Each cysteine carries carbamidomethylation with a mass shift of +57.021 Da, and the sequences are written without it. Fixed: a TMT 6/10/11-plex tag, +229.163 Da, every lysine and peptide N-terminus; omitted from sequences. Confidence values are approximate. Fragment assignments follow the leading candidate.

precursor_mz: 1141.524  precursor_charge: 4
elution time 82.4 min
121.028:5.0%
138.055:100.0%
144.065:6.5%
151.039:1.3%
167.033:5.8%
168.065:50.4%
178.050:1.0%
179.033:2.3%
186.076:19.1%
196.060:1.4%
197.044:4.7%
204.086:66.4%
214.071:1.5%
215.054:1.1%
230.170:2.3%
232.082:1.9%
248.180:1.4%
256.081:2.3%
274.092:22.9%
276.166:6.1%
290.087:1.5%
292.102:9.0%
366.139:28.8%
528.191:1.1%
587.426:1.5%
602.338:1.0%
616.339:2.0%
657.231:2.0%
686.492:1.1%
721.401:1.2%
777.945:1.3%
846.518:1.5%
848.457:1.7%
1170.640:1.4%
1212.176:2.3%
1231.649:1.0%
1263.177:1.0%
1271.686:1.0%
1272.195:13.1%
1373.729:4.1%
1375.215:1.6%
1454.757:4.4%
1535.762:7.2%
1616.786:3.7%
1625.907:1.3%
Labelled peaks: 138.055 [HexNAc fragment oxonium]; 204.086 [HexNAc oxonium]; 168.065 [HexNAc-2H2O oxonium]; 366.139 [HexHexNAc oxonium]; 186.076 [HexNAc-H2O oxonium]; 1272.195 [Y1^2]; 1535.762 [Y4^2]; 144.065 [HexNAc fragment oxonium]; 276.166 [y2]; 1454.757 [Y3^2]; 1373.729 [Y2^2]; 1616.786 [Y5^2]; 230.170 [whole tag]; 616.339 [b6^2]; 848.457 [Y1^3]; 587.426 [b1]; 846.518 [b3]; 1170.640 [Y0^2]; 777.945 [b9^2]; 1625.907 [b10]; 721.401 [b8^2]; 528.191 [Hex2HexNAc oxonium]; 686.492 [b2]; 1231.649 [b6]
Top candidate: KVCPQCPLLAPLNDTR plus an N-glycan near 2223 Da; its composition is open
Match confidence: probable
Precursor neutral mass: 4562.067 Da

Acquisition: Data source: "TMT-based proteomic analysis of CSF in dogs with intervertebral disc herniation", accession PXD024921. Species: Canis lupus familiaris. The study profiles cerebrospinal fluid proteins in dogs with intervertebral disc herniation and in healthy control dogs, to find disease-related proteins and pathways. Nine affected and six healthy dogs were labelled with TMT 10-plex across two multiplexed experiments, each including a pooled internal standard. Metabolomics was done separately. The sample: material: cerebrospinal fluid; multiplexed groups: intervertebral disc herniation and healthy control, with pooled internal standard. Proteins were digested with trypsin. Analysis was carried out on Q Exactive Plus.